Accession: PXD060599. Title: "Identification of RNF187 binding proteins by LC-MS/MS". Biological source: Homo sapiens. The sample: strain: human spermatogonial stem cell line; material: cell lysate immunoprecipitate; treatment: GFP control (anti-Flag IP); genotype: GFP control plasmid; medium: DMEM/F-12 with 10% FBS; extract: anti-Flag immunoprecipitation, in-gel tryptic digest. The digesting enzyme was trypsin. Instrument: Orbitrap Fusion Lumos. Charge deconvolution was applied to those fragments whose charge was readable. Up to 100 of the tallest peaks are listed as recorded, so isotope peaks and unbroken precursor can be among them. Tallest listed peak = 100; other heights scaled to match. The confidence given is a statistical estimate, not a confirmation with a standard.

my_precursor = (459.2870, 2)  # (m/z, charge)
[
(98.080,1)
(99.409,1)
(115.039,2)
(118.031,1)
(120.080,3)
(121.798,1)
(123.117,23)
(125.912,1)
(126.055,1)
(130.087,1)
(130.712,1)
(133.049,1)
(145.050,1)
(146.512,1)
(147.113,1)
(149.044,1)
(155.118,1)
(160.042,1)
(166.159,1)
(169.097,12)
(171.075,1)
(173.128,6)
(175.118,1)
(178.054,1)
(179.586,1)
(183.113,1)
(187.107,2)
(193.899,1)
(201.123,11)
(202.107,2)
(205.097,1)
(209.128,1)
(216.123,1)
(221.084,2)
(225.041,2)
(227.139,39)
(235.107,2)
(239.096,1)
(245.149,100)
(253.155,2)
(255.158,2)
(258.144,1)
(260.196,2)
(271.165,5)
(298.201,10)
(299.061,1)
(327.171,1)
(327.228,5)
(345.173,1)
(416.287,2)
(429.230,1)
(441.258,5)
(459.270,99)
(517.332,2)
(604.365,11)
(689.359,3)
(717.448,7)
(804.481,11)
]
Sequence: LSSIEKIK - strong, 85%
PTMs: none; Chemical formula: C41H76N10O13; Calculated mass: 916.5593 Da; Share of listed intensity explained: 10%; Cleavages seen: 5 of 7; Neutral mass: 916.559 Da
Ions assigned: [(147.113, "y(1)"), (260.196, "y(2)"), (517.332, "y(4)"), (717.448, "y(6)"), (804.481, "y(7)"), (201.123, "b(2)"), (130.087, "y(1)-NH3"), (183.113, "b(2)-H2O"), (173.128, "a(2)")]